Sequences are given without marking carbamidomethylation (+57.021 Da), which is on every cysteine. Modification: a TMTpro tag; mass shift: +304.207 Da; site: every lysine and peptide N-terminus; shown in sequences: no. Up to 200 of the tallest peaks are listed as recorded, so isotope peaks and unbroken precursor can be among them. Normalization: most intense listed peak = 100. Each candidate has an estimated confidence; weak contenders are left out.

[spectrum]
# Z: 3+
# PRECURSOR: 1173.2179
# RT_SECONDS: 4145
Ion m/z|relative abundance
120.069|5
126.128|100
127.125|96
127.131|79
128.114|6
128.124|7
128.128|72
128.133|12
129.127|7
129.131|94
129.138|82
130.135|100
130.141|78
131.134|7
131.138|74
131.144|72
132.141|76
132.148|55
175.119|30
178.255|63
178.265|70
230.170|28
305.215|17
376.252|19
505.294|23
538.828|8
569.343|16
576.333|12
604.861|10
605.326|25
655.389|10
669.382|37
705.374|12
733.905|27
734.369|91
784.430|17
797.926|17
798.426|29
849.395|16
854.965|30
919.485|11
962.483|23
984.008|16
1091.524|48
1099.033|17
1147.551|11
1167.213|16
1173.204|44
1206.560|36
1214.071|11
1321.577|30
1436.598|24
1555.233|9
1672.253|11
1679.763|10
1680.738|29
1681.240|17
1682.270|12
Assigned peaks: 175.119 (y1), 605.326 (y5), 734.369 (y6), 849.395 (y7), 962.483 (y8), 1091.524 (y9), 1206.560 (y10), 1321.577 (y11), 1436.598 (y12), 376.252 (b1), 505.294 (b2), 576.333 (b3), 705.374 (b4), 569.343 (b5++), 604.861 (b6++), 669.382 (b7++), 733.905 (b8++), 798.426 (b9++), 854.965 (b10++), 919.485 (b11++), 984.008 (b12++), 1099.033 (b14++), 1214.071 (b16++), 1672.253 (b24++), 1147.551 (b15-H2O++), 1555.233 (b22-H2O++), 1167.213 (precursor-H2O+++), 305.215 (whole tag), 126.128 (reporter), 127.125 (reporter), 127.131 (reporter), 128.124 (reporter), 128.128 (reporter), 128.133 (reporter), 129.127 (reporter), 129.131 (reporter), 129.138 (reporter), 130.135 (reporter), 130.141 (reporter), 131.134 (reporter), 131.138 (reporter), 131.144 (reporter), 132.141 (reporter), 132.148 (reporter)
Peptide: AEAEKAEEELEEDDDDELDETLSER, probability 0.99
Molecular formula: C132[13C]14H231N31[15N]4O64
Precursor error: +2.0 ppm
Share of listed intensity explained: 83%
Bond coverage: 21 of 24
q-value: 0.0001
Organism: Mus musculus
Precursor neutral mass: 3516.632 Da
Stretches of unproven order: T21-E24

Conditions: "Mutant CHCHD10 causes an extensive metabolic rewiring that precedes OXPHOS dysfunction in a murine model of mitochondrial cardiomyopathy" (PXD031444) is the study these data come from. Material from Mus musculus was analysed. Sample details: material: heart. The protein sample was treated with trypsin for digestion. Instrument = Orbitrap Fusion Lumos; fragmentation = HCD.